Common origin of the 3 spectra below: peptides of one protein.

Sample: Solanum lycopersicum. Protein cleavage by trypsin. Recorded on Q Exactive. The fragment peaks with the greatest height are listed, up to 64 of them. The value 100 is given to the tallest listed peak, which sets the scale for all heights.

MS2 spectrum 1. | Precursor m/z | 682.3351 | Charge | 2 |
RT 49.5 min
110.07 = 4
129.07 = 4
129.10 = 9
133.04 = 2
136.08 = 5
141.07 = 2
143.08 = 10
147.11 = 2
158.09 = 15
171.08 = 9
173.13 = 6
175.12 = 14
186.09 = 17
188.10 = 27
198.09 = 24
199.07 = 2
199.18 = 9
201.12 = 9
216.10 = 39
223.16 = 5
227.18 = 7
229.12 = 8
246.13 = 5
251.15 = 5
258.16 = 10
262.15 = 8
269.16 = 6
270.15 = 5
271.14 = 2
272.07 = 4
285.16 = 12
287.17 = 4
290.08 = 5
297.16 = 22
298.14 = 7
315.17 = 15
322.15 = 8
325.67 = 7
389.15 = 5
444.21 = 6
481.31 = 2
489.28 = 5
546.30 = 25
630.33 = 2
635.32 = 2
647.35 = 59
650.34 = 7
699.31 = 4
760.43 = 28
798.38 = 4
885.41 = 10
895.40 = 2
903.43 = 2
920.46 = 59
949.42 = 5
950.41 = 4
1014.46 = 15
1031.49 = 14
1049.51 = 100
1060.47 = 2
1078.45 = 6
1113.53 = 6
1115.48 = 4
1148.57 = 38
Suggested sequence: NTVEC(+57.02)ITGNISR, confident
Peaks accounted for:
110.07 = 4 [n/a]
129.07 = 4 [n/a]
129.10 = 9 [n/a]
133.04 = 2 [immonium C(cam)]
136.08 = 5 [n/a]
141.07 = 2 [n/a]
143.08 = 10 [n/a]
147.11 = 2 [n/a]
158.09 = 15 [y1-NH3]
171.08 = 9 [n/a]
173.13 = 6 [int(TV-CO)]
175.12 = 14 [y1]
186.09 = 17 [n/a]
188.10 = 27 [a2]
198.09 = 24 [b2-H2O]
199.07 = 2 [b2-NH3]
199.18 = 9 [n/a]
201.12 = 9 [int(TV)]
216.10 = 39 [b2]
223.16 = 5 [n/a]
227.18 = 7 [n/a]
229.12 = 8 [int(VE)]
246.13 = 5 [n/a]
251.15 = 5 [n/a]
258.16 = 10 [n/a]
262.15 = 8 [y2]
269.16 = 6 [n/a]
270.15 = 5 [n/a]
271.14 = 2 [n/a]
272.07 = 4 [int(EC(+57.02)-H2O)]
285.16 = 12 [int(GNI)]
287.17 = 4 [a3]
290.08 = 5 [int(EC(+57.02))]
297.16 = 22 [b3-H2O]
298.14 = 7 [n/a]
315.17 = 15 [b3]
322.15 = 8 [n/a]
325.67 = 7 [n/a]
389.15 = 5 [int(VEC(+57.02))]
444.21 = 6 [b4]
481.31 = 2 [n/a]
489.28 = 5 [y4]
546.30 = 25 [y5]
630.33 = 2 [n/a]
635.32 = 2 [n/a]
647.35 = 59 [y6]
650.34 = 7 [n/a]
699.31 = 4 [b6-H2O]
760.43 = 28 [y7]
798.38 = 4 [n/a]
885.41 = 10 [n/a]
895.40 = 2 [n/a]
903.43 = 2 [y8-NH3]
920.46 = 59 [y8]
949.42 = 5 [n/a]
950.41 = 4 [n/a]
1014.46 = 15 [n/a]
1031.49 = 14 [y9-H2O]
1049.51 = 100 [y9]
1060.47 = 2 [n/a]
1078.45 = 6 [n/a]
1113.53 = 6 [n/a]
1115.48 = 4 [n/a]
1148.57 = 38 [y10]

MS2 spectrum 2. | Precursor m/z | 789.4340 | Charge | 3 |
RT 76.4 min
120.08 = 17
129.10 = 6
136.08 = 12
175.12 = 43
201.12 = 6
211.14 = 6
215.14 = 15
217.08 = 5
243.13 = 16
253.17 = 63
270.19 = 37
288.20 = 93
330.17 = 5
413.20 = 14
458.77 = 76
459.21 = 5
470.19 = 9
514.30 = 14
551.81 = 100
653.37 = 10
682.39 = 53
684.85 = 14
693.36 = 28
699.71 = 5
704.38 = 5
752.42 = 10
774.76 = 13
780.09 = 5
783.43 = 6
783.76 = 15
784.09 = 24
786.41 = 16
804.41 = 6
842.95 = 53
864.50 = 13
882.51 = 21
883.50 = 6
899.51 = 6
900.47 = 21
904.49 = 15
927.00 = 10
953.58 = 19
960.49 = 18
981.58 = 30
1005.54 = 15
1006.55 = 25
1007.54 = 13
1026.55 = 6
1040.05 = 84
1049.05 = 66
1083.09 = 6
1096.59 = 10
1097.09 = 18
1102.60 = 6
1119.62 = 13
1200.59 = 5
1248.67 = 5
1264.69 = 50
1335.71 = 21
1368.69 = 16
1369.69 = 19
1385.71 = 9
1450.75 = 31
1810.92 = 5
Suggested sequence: LRPTVDISVPADADFVRPELR, confident
Peaks accounted for:
120.08 = 17 [immonium F]
129.10 = 6 [n/a]
136.08 = 12 [n/a]
175.12 = 43 [y1]
201.12 = 6 [int(TV)]
211.14 = 6 [n/a]
215.14 = 15 [int(EL-CO)]
217.08 = 5 [n/a]
243.13 = 16 [int(EL)]
253.17 = 63 [b2-NH3]
270.19 = 37 [b2]
288.20 = 93 [y2]
330.17 = 5 [n/a]
413.20 = 14 [int(PTVD)]
458.77 = 76 [y7^2+]
459.21 = 5 [n/a]
470.19 = 9 [int(PADAD)]
514.30 = 14 [y4]
551.81 = 100 [y9^2+]
653.37 = 10 [y5-NH3]
682.39 = 53 [b6]
684.85 = 14 [y12-NH3^2+]
693.36 = 28 [y12^2+]
699.71 = 5 [y19^3+]
704.38 = 5 [n/a]
752.42 = 10 [n/a]
774.76 = 13 [n/a]
780.09 = 5 [n/a]
783.43 = 6 [precursor-H2O^3+]
783.76 = 15 [precursor-NH3^3+]
784.09 = 24 [precursor-NH3^3+ iso1]
786.41 = 16 [y14^2+]
804.41 = 6 [n/a]
842.95 = 53 [y15^2+]
864.50 = 13 [b8-H2O]
882.51 = 21 [b8]
883.50 = 6 [n/a]
899.51 = 6 [y7-NH3]
900.47 = 21 [y16^2+]
904.49 = 15 [n/a]
927.00 = 10 [b17^2+]
953.58 = 19 [a9]
960.49 = 18 [n/a]
981.58 = 30 [b9]
1005.54 = 15 [n/a]
1006.55 = 25 [n/a]
1007.54 = 13 [n/a]
1026.55 = 6 [n/a]
1040.05 = 84 [b19^2+]
1049.05 = 66 [y19^2+]
1083.09 = 6 [n/a]
1096.59 = 10 [b20^2+]
1097.09 = 18 [b20^2+ iso1]
1102.60 = 6 [y9]
1119.62 = 13 [n/a]
1200.59 = 5 [y10-NH3]
1248.67 = 5 [n/a]
1264.69 = 50 [b12]
1335.71 = 21 [n/a]
1368.69 = 16 [y12-NH3]
1369.69 = 19 [y12-NH3 iso1]
1385.71 = 9 [y12]
1450.75 = 31 [b14]
1810.92 = 5 [n/a]

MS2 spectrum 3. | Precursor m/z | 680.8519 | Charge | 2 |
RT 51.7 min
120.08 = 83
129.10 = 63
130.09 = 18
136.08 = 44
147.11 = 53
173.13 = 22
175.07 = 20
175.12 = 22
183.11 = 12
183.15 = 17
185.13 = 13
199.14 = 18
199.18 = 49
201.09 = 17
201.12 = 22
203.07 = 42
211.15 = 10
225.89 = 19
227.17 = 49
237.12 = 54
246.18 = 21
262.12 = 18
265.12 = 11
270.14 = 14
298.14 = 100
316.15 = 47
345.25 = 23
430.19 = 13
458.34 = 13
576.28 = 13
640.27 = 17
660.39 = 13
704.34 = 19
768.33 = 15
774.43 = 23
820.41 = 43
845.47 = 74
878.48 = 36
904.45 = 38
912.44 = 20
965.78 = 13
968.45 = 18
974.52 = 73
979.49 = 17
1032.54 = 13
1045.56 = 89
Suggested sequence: DSLAEANSDIVVK, confident
Peaks accounted for:
120.08 = 83 [n/a]
129.10 = 63 [y1-H2O]
130.09 = 18 [y1-NH3]
136.08 = 44 [n/a]
147.11 = 53 [y1]
173.13 = 22 [int(SL-CO)]
175.07 = 20 [a2]
175.12 = 22 [n/a]
183.11 = 12 [int(SL-H2O)]
183.15 = 17 [n/a]
185.13 = 13 [int(LA)]
199.14 = 18 [int(VV)]
199.18 = 49 [n/a]
201.09 = 17 [int(AE)]
201.12 = 22 [int(SL)]
203.07 = 42 [b2]
211.15 = 10 [n/a]
225.89 = 19 [n/a]
227.17 = 49 [n/a]
237.12 = 54 [n/a]
246.18 = 21 [y2]
262.12 = 18 [n/a]
265.12 = 11 [n/a]
270.14 = 14 [n/a]
298.14 = 100 [b3-H2O]
316.15 = 47 [b3]
345.25 = 23 [y3]
430.19 = 13 [int(NSDI)]
458.34 = 13 [y4]
576.28 = 13 [n/a]
640.27 = 17 [n/a]
660.39 = 13 [y6]
704.34 = 19 [n/a]
768.33 = 15 [n/a]
774.43 = 23 [y7]
820.41 = 43 [n/a]
845.47 = 74 [y8]
878.48 = 36 [n/a]
904.45 = 38 [n/a]
912.44 = 20 [n/a]
965.78 = 13 [n/a]
968.45 = 18 [n/a]
974.52 = 73 [y9]
979.49 = 17 [n/a]
1032.54 = 13 [n/a]
1045.56 = 89 [y10]

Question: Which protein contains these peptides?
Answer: Ketol-acid reductoisomerase, chloroplastic (LOC101257242, A0A3Q7JST6).

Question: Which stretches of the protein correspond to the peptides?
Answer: DSLAEANSDIVVK (140-152), NTVECITGNISR (345-356), LRPTVDISVPADADFVRPELR (567-587).

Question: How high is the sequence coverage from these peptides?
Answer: Together they cover 46 out of 591 residues (8%).